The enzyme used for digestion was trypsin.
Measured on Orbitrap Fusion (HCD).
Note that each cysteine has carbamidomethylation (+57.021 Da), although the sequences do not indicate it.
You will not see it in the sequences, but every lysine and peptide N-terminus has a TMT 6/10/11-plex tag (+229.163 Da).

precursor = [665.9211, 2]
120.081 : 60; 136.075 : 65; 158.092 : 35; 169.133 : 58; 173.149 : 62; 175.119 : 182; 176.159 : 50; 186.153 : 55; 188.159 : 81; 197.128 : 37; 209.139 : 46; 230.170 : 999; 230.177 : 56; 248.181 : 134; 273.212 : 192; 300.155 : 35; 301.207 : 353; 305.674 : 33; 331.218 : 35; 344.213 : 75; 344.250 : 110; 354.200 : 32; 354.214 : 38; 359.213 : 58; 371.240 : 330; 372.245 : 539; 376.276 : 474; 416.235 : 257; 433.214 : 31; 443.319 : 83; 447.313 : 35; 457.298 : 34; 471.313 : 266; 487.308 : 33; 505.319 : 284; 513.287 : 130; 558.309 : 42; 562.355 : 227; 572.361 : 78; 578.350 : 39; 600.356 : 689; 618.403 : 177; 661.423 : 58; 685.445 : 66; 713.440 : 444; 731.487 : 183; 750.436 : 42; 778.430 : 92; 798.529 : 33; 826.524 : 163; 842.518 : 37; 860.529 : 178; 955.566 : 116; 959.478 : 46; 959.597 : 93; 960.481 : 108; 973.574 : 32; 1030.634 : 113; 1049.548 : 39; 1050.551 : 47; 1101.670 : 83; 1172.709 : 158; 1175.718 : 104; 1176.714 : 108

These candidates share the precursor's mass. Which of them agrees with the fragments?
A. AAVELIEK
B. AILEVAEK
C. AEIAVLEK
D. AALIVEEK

Candidate A. Matches among the b and y ions: 14 for A, 6 for B, 8 for C and 8 for D.

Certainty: firm
Fragment assignments: 230.170 = cleaved tag, 273.212 = a1, 300.155 = internal-AVE, 301.207 = b1, 344.250 = a2, 372.245 = b2, 376.276 = y1, 443.319 = a3, 471.313 = b3, 487.308 = y2-H2O, 505.319 = y2, 572.361 = a4, 600.356 = b4, 618.403 = y3, 685.445 = a5, 713.440 = b5, 731.487 = y4, 798.529 = a6, 826.524 = b6, 842.518 = y5-H2O, 860.529 = y5, 955.566 = b7, 959.597 = y6, 1030.634 = y7